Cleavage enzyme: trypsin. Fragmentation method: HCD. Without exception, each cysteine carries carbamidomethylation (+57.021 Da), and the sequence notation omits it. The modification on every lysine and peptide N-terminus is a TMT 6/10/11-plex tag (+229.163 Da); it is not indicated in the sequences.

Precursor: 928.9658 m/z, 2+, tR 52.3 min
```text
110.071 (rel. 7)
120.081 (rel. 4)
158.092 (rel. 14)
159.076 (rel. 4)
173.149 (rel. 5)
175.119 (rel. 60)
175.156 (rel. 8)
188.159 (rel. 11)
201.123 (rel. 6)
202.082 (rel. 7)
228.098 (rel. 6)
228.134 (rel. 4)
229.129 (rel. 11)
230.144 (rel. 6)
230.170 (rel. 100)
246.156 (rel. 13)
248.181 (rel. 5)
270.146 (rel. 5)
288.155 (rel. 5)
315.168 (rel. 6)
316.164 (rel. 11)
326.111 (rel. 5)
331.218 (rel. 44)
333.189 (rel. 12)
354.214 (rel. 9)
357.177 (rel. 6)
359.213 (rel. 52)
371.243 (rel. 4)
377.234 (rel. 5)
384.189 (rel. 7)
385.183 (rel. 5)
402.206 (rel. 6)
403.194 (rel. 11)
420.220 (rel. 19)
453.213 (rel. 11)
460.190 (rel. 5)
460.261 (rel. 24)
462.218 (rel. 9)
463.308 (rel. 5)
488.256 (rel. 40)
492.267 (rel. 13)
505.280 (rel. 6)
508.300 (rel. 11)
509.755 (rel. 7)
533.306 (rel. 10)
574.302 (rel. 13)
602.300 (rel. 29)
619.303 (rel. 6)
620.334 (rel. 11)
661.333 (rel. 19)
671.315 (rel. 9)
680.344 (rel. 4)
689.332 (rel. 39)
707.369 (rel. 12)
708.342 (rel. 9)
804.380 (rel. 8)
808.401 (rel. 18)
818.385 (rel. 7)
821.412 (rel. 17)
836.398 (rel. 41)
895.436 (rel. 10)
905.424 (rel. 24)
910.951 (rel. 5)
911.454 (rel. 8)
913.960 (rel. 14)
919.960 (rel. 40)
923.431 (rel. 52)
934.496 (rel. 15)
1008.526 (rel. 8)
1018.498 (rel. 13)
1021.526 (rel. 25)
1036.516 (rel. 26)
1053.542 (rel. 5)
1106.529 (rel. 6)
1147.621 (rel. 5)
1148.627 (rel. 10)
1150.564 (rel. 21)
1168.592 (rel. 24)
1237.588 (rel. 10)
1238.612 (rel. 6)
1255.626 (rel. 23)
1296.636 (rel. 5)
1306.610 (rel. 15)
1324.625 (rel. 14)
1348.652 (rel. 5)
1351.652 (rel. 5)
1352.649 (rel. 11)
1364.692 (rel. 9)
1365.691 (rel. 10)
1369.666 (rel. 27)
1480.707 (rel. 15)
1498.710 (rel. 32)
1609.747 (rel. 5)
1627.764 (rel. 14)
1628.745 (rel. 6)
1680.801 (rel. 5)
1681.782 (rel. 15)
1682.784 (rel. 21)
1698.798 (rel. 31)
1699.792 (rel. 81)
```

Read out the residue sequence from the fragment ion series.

For precursor m/z 928.9658 and charge 2+: neutral mass 1855.917 Da.

Here is the y series, read from the C-terminus and starting from water plus a proton (19.018):
y1 175.119: +156.101 = R
y2 246.156: +71.037 = A
y3 333.189: +87.033 = S
y4 420.220: +87.031 = S
y5 533.306: +113.086 = L/I
y6 620.334: +87.028 = S
y7 707.369: +87.035 = S
y8 821.412: +114.043 = N
y9 934.496: +113.084 = L/I
y10 1021.526: +87.030 = S
y11 1168.592: +147.066 = F
y12 1255.626: +87.034 = S
y13 1369.666: +114.040 = N
y14 1498.710: +129.044 = E
Last y ion to whole peptide (MH+): 358.21 = E with the terminal +229.16

b ladder, read from the N-terminal end, beginning with a proton (1.007):
b1 359.213: +358.206 = E with the terminal +229.16
b2 488.256: +129.043 = E
b3 602.300: +114.044 = N
b4 689.332: +87.032 = S
b5 836.398: +147.066 = F
b6 923.431: +87.033 = S
b7 1036.516: +113.085 = L/I
b8 1150.564: +114.048 = N
b9 1237.588: +87.024 = S
b10 1324.625: +87.037 = S

Answer: the peptide is EENSFSLNSSISSAR, with calculated mass 1855.911 Da. Caveat: nothing in these steps tells L from I.

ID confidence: 0.99
Fragment assignments: 120.081 (Imm-F), 158.092 (y1-NH3), 159.076 (SA internal), 175.119 (y1), 201.123 (SL internal), 202.082 (NS internal), 228.134 (LN internal), 229.129 (y2-NH3), 230.170 (whole tag), 246.156 (y2), 270.146 (SSI-H2O internal), 288.155 (SSI internal), 315.168 (SLN internal), 316.164 (y3-NH3), 331.218 (a1), 333.189 (y3), 359.213 (b1), 402.206 (y4-H2O), 403.194 (y4-NH3), 420.220 (y4), 460.261 (a2), 488.256 (b2), 533.306 (y5), 574.302 (a3), 602.300 (b3), 620.334 (y6), 661.333 (a4), 671.315 (b4-H2O), 689.332 (b4), 707.369 (y7), 804.380 (y8-NH3), 808.401 (a5), 818.385 (b5-H2O), 821.412 (y8), 836.398 (b5), 895.436 (a6), 905.424 (b6-H2O), 919.960 (precursor-H2O²⁺), 923.431 (b6), 934.496 (y9), 1008.526 (a7), 1018.498 (b7-H2O), 1021.526 (y10), 1036.516 (b7), 1150.564 (b8), 1168.592 (y11), 1237.588 (b9), 1238.612 (y12-NH3), 1255.626 (y12), 1306.610 (b10-H2O), 1324.625 (b10), 1351.652 (y13-H2O), 1352.649 (y13-NH3), 1369.666 (y13), 1480.707 (y14-H2O), 1498.710 (y14)